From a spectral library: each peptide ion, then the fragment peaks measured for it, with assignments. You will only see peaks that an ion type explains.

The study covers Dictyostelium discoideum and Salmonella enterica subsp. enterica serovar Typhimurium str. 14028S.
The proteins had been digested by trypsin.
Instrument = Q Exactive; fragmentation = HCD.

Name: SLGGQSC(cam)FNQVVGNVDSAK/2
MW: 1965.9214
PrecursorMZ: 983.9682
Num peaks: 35
120.081 4 F immonium
129.102 16 y1-H2O
130.085 7 y1-NH3
147.112 18 y1
173.128 21 a2
201.122 18 b2
218.149 10 y2
243.108 14 int. NQ
248.069 4 int. SC(cam)
258.145 5 b3
297.156 4 b4-H2O
305.180 29 y3
315.167 4 b4
327.203 5 int. QVV
330.141 6 int. GGQS
356.193 4 int. LGGQ
390.175 4 int. FNQ
420.207 31 y4
425.216 5 b5-H2O
443.223 7 b5
512.248 4 b6-H2O
519.274 15 y5
530.257 5 b6
633.317 12 y6
690.338 100 y7
789.405 65 y8
818.367 4 y15-NH3++
888.472 36 y9
999.508 10 y10-NH3
1016.531 15 y10
1079.451 4 b10
1130.570 27 y11
1277.637 19 y12
1437.679 10 y13
1524.702 18 y14
Assignment confidence: confident, 99%

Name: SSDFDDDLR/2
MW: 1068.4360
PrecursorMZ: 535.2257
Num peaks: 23
120.081 39 F immonium
147.076 64 a2
157.061 34 b2-H2O
158.092 3 y1-NH3
175.071 43 b2
175.119 21 y1
185.055 2 int. SD-H2O
203.066 4 int. SD
235.107 36 int. DF-CO
263.102 9 int. DF
271.177 3 y2-NH3
272.087 37 b3-H2O
288.202 100 y2
290.097 21 b3
350.135 2 int. SDF
403.228 19 y3
518.256 34 y4
633.283 66 y5
780.350 61 y6
877.365 2 y7-H2O
878.344 3 y7-NH3
895.378 64 y7
964.396 3 y8-H2O
Assignment confidence: confident, 99%

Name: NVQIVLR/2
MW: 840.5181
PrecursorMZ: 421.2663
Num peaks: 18
101.071 6 Q immonium
158.092 3 y1-NH3
175.118 30 y1
186.123 96 a2
213.158 4 int. IV
214.118 16 b2
214.155 3 int. QI-CO
228.134 5 int. VQ
242.149 5 int. QI
271.176 7 y2-NH3
288.202 11 y2
325.150 2 b3-NH3
341.216 3 int. VQI
342.176 7 b3
387.270 20 y3
500.353 37 y4
611.386 18 y5-NH3
628.411 100 y5
Assignment confidence: confident, 99%

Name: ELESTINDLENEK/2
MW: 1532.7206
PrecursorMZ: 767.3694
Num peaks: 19
102.055 33 a1
129.102 40 y1-H2O
130.086 18 y1-NH3
147.112 40 y1
215.138 100 a2
225.123 44 b2-H2O
243.133 43 b2
354.164 26 b3-H2O
390.198 22 y3
416.212 26 int. STIN
519.242 27 y4
632.323 24 y5
646.297 16 y11++
747.345 17 y6
861.392 64 y7
974.478 37 y8
1075.512 18 y9
1162.558 35 y10
1291.593 22 y11
Assignment confidence: confident, 99%